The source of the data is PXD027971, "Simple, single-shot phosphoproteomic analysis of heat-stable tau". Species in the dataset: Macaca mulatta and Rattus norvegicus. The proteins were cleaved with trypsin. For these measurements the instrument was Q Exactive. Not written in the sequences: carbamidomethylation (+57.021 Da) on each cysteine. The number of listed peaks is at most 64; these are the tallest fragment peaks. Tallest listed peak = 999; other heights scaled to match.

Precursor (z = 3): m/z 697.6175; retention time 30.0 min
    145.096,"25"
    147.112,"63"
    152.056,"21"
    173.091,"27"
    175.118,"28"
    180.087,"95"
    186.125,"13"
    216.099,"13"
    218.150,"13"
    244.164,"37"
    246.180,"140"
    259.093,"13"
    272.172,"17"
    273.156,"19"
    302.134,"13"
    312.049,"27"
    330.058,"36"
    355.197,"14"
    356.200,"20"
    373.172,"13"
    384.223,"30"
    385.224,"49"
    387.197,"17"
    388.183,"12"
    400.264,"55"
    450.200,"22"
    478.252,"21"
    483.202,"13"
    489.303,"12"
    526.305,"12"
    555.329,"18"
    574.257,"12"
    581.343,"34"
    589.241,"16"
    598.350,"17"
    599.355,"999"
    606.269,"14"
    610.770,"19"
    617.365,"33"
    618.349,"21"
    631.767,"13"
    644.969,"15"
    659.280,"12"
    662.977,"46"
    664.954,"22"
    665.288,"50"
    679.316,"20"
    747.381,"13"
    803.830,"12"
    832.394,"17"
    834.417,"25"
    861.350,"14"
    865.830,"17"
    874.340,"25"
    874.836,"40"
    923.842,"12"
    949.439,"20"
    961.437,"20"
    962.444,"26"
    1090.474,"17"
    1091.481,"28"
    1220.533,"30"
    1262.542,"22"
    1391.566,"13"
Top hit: SGKNSQEDS(+79.97)EDSEEKDVK
Estimated confidence: very strong
Mods: phosphorylation on S9; Precursor mass error: -0.9 ppm; Explained intensity: 21%; Residues whose order the peaks leave open: S1-K3, S5-E10
Assigned peaks: {"246.180": "y2", "147.112": "y1", "665.288": "prec-98^3+ isotope", "874.836": "b16-98^2+ isotope", "834.417": "y7", "874.340": "b16-98^2+", "664.954": "prec-98^3+", "1262.542": "y11-98", "618.349": "y5", "949.439": "y8", "273.156": "b3", "387.197": "b4", "865.830": "b15^2+", "747.381": "y6", "631.767": "y11-98^2+", "1391.566": "y12-98", "489.303": "y4", "803.830": "y14-98^2+", "574.257": "y10-98^2+"}